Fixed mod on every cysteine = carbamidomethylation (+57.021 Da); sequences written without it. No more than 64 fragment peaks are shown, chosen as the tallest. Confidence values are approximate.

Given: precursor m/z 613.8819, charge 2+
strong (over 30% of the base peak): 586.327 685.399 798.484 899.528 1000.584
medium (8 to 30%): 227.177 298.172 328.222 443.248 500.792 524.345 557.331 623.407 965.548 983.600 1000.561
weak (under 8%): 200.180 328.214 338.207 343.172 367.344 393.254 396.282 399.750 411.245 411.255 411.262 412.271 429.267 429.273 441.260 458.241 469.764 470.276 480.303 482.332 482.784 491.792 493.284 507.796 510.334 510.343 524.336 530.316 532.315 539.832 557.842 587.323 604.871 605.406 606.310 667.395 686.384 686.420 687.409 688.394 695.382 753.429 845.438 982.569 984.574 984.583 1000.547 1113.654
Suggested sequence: ILTTIVGERPK
Posterior probability: 0.99
Modified residues: none
Chemical formula: C55H99N15O16
From protein: KH and PIN-domain containing protein (NEF87_000660, A0ABY6HLX1)
Protein positions: 85-95
Organism: Candidatus Lokiarchaeum
Marked peaks: 227.177: b2; 328.222: b3; 343.172: int. GER; 399.750: y7^2; 411.262: b4-H2O; 429.273: b4; 441.260: y8-H2O^2; 491.792: y9-H2O^2; 500.792: y9^2; 524.345: b5-H2O; 532.315: b10-NH3^2; 557.331: y10^2; 586.327: y5; 604.871: precursor-H2O^2; 623.407: b6-H2O; 667.395: y6-H2O; 685.399: y6; 798.484: y7; 899.528: y8; 982.569: y9-H2O; 983.600: b9; 1000.584: y9; 1113.654: y10

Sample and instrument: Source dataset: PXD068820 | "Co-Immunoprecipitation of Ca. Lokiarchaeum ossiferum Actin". Derived from Candidatus Lokiarchaeum ossiferum. Sample details: material: formaldehyde-crosslinked cell lysate; treatment: anti-Lokiactin antibody pull-down; extract: immunoprecipitation, on-bead digest. Proteolysis: trypsin. The peptides were measured on timsTOF HT.